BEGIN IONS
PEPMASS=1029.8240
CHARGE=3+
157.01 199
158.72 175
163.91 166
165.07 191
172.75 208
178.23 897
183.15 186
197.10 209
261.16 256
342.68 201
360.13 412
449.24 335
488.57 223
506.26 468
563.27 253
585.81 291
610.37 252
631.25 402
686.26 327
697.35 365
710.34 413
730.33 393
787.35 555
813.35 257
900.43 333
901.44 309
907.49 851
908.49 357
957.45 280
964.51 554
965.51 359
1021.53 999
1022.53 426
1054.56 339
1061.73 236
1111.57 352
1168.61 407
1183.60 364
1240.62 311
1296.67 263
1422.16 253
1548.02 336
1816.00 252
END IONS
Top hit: not identified
Neutral mass: 3086.450 Da

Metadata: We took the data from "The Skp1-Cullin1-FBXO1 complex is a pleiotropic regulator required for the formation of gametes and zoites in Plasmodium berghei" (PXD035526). The biological material was derived from Plasmodium berghei anka. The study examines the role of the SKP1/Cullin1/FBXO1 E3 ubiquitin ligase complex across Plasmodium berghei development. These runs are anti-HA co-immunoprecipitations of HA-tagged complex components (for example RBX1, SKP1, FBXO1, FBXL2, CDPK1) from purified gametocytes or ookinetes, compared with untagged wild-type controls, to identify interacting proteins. The sample: strain: ANKA; extract: anti-HA co-immunoprecipitation. The fragment scans are low resolution (about ±0.5 m/z).